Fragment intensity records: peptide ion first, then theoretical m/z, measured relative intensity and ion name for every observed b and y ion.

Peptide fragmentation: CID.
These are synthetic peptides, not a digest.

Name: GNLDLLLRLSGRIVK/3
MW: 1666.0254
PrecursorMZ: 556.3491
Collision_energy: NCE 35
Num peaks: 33
172.07 6 b2
180.14 1 y3^2
246.18 1 y2
258.19 1 y4^2
285.16 4 b3
330.21 1 y6^2
359.27 1 y3
386.76 1 y7^2
400.18 6 b4
448.27 4 b8^2
504.81 2 b9^2
513.27 8 b5
515.37 1 y4
521.35 32 y9^2
572.39 6 y5
577.89 28 y10^2
626.35 3 b6
634.43 60 y11^2
654.89 1 b12^2
659.42 8 y6
691.95 69 y12^2
711.43 2 b13^2
739.43 7 b7
748.49 100 y13^2
760.97 26 b14^2
772.50 8 y7
805.51 1 y14^2
895.54 2 b8
928.61 1 y8
1008.62 1 b9
1041.69 1 y9
1152.67 1 b11
1154.77 1 y10

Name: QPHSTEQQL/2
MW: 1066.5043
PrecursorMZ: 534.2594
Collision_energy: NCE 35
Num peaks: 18
226.12 1 b2
260.16 15 y2
276.13 1 b5^2
340.65 2 b6^2
363.18 1 b3
388.22 8 y3
404.68 18 b7^2
450.21 1 b4
468.71 100 b8^2
470.23 3 y8^2
517.26 79 y4
551.26 1 b5
618.31 1 y5
680.30 7 b6
705.34 2 y6
808.36 17 b7
842.40 3 y7
936.42 3 b8

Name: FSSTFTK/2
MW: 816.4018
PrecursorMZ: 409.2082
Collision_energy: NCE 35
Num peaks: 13
147.11 2 y1
235.11 37 b2
248.16 2 y2
292.16 1 y5^2
322.14 1 b3
335.67 1 y6^2
395.23 3 y3
423.19 1 b4
496.28 6 y4
570.26 1 b5
583.31 100 y5
670.34 35 y6
671.30 7 b6

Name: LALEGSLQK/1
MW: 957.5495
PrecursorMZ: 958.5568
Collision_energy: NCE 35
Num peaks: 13
275.17 5 y2
298.21 2 b3
388.26 26 y3
427.26 6 b4
475.29 18 y4
484.28 15 b5
532.31 100 y5
571.31 28 b6
661.35 53 y6
684.39 29 b7
774.44 72 y7
812.45 40 b8
845.47 13 y8

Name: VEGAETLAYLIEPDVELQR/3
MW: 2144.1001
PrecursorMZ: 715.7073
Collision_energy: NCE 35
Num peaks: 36
229.12 2 b2
273.16 1 y4^2
286.14 1 b3
303.18 3 y2
357.18 1 b4
380.20 1 y6^2
416.26 5 y3
428.73 47 y7^2
486.22 3 b5
493.25 7 y8^2
545.30 13 y4
549.79 6 y9^2
587.27 2 b6
606.34 7 y10^2
644.37 8 y5
687.87 12 y11^2
700.35 11 b7
723.39 1 y12^2
759.40 5 y6
771.39 6 b8
830.45 1 y14^2
856.45 100 y7
894.97 3 y15^2
930.49 2 y16^2
934.45 20 b9
959.00 8 y17^2
985.49 25 y8
1023.52 1 y18^2
1047.54 26 b10
1098.58 8 y9
1160.62 12 b11
1211.66 1 y10
1289.66 11 b12
1386.72 1 b13
1501.74 1 b14
1729.85 1 b16

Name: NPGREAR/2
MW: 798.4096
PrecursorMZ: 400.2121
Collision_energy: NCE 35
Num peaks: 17
175.12 15 y1
212.10 3 b2
213.12 2 b4^2
246.16 100 y2
266.15 2 y4^2
269.12 1 b3
277.64 1 b5^2
294.66 21 y5^2
313.16 5 b6^2
343.19 20 y6^2
375.20 10 y3
425.23 5 b4
531.30 1 y4
554.27 73 b5
588.32 3 y5
625.31 12 b6
685.37 2 y6

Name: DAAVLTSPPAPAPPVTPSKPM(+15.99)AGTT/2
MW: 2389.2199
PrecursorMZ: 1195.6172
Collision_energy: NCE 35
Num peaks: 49
357.18 1 b4
470.26 1 b5
496.21 1 y5
571.31 2 b6
593.26 6 y6
601.81 1 y12^2
650.33 1 y13^2
658.34 5 b7
721.35 1 y7
734.38 2 y15^2
755.39 1 b8
769.90 1 y16^2
808.39 2 y8
818.42 1 y17^2
852.45 1 b9
866.95 100 y18^2
899.49 1 b19^2
905.44 24 y9
910.47 15 y19^2
923.48 6 b10
960.99 6 y20^2
1006.49 16 y10
1017.53 11 y21^2
1020.54 1 b11
1021.53 1 b21^2
1057.05 2 b22^2
1067.07 3 y22^2
1085.56 2 b23^2
1091.57 16 b12
1102.59 2 y23^2
1105.56 1 y11
1136.09 7 b24^2
1138.10 8 y24^2
1202.61 1 y12
1285.68 1 b14
1299.66 39 y13
1370.70 1 y14
1384.75 9 b15
1467.75 27 y15
1485.79 10 b16
1538.79 2 y16
1582.85 1 b17
1635.84 5 y17
1669.88 2 b18
1732.89 48 y18
1797.97 6 b19
1819.93 7 y19
1895.03 1 b20
1920.97 3 y20

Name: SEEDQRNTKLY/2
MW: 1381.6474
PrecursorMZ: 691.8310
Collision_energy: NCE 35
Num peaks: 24
217.08 4 b2
295.17 4 y2
346.12 1 b3
373.16 1 b6^2
423.26 3 y3
430.18 1 b7^2
461.76 14 y7^2
480.70 1 b8^2
519.27 4 y8^2
524.31 1 y4
544.75 10 b9^2
583.79 18 y9^2
589.21 1 b5
601.29 100 b10^2
638.35 2 y5
648.31 1 y10^2
745.31 3 b6
794.45 2 y6
859.35 4 b7
922.51 11 y7
960.40 12 b8
1037.54 2 y8
1088.50 12 b9
1166.58 1 y9

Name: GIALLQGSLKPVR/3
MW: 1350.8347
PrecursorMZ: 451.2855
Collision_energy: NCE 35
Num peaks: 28
171.11 13 b2
175.12 1 y1
186.12 1 y3^2
242.15 8 b3
250.17 1 y4^2
274.19 1 y2
306.71 1 y5^2
350.23 2 y6^2
355.23 9 b4
371.24 4 y3
378.74 6 y7^2
442.77 15 y8^2
468.32 5 b5
491.31 4 b10^2
499.31 26 y9^2
499.34 26 y4
539.83 1 b11^2
555.85 20 y10^2
589.37 1 b12^2
591.37 100 y11^2
596.38 2 b6
612.42 1 y5
647.91 1 y12^2
653.40 1 b7
699.45 1 y6
740.43 1 b8
756.47 1 y7
853.51 1 b9

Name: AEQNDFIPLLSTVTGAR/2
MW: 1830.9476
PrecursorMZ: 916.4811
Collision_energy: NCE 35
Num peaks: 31
303.18 1 y3
329.15 1 b3
404.23 2 y4
443.19 1 b4
459.27 1 y9^2
503.29 1 y5
507.80 1 y10^2
558.22 3 b5
564.34 1 y11^2
604.34 3 y6
691.37 15 y7
695.39 1 y13^2
705.28 5 b6
752.41 1 y14^2
804.46 5 y8
818.37 29 b7
917.54 1 y9
1014.59 100 y10
1028.50 3 b9
1127.68 15 y11
1141.59 8 b10
1228.62 2 b11
1274.75 6 y12
1329.67 1 b12
1389.77 2 y13
1428.74 1 b13
1503.82 2 y14
1529.78 1 b14
1586.81 1 b15
1631.88 1 y15
1657.84 1 b16

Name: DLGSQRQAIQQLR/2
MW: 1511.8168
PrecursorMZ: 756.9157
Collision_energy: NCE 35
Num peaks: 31
229.12 1 b2
286.14 1 b3
288.20 1 y2
329.17 1 b6^2
373.17 1 b4
393.20 1 b7^2
416.26 1 y3
485.26 1 b9^2
501.23 1 b5
506.80 1 y8^2
544.32 3 y4
549.29 1 b10^2
570.83 1 y9^2
613.32 1 b11^2
614.35 1 y10^2
642.86 3 y11^2
657.33 4 b6
657.40 4 y5
669.86 1 b12^2
699.40 100 y12^2
728.44 4 y6
785.39 1 b7
856.43 7 b8
856.50 7 y7
969.51 4 b9
1012.60 1 y8
1097.57 2 b10
1140.66 1 y9
1225.63 1 b11
1227.69 1 y10
1338.71 3 b12

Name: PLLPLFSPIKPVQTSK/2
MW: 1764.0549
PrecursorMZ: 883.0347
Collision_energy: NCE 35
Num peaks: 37
324.23 3 b3
335.19 1 y3
421.28 2 b4
463.25 1 y4
499.31 1 y9^2
534.36 2 b5
542.82 1 y10^2
562.32 1 y5
602.38 1 b11^2
616.36 3 y11^2
659.37 12 y6
672.90 1 y12^2
681.43 8 b6
715.94 1 b13^2
721.42 100 y13^2
766.47 1 b14^2
768.47 10 b7
777.97 26 y14^2
787.47 4 y7
809.98 2 b15^2
834.51 2 y15^2
865.52 7 b8
900.55 1 y8
978.60 3 b9
997.60 23 y9
1084.64 20 y10
1106.70 5 b10
1203.75 1 b11
1231.70 9 y11
1302.82 2 b12
1344.79 2 y12
1430.88 3 b13
1441.84 20 y13
1531.92 2 b14
1554.93 1 y14
1618.96 1 b15
1668.01 1 y15

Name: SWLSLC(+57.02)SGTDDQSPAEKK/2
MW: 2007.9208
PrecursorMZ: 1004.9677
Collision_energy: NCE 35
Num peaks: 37
387.20 8 b3
404.25 4 y3
474.23 10 b4
475.29 5 y4
509.25 1 y9^2
572.34 59 y5
587.32 8 b5
588.28 5 y11^2
631.80 1 y12^2
659.37 31 y6
711.81 14 y13^2
747.35 10 b6
768.35 22 y14^2
787.43 71 y7
811.87 79 y15^2
834.38 10 b7
868.41 90 y16^2
891.40 4 b8
902.46 81 y8
931.91 6 b17^2
961.45 7 y17^2
992.45 3 b9
1017.48 20 y9
1107.48 26 b10
1118.53 24 y10
1175.55 70 y11
1222.50 46 b11
1262.59 100 y12
1350.56 7 b12
1422.62 87 y13
1437.60 22 b13
1535.70 24 y14
1605.68 7 b15
1622.73 32 y15
1734.73 16 b16
1735.82 13 y16
1862.82 5 b17

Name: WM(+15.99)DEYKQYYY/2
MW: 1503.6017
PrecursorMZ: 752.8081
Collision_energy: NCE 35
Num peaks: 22
334.12 20 b2
345.14 56 y2
435.18 1 b6^2
449.15 7 b3
464.22 1 y6^2
499.21 1 b7^2
508.21 11 y3
578.19 24 b4
580.74 27 b8^2
586.25 1 y8^2
636.27 9 y4
662.27 100 b9^2
741.25 58 b5
764.36 23 y5
869.35 19 b6
927.42 23 y6
997.41 26 b7
1056.47 8 y7
1160.47 92 b8
1171.49 48 y8
1318.53 3 y9
1323.54 18 b9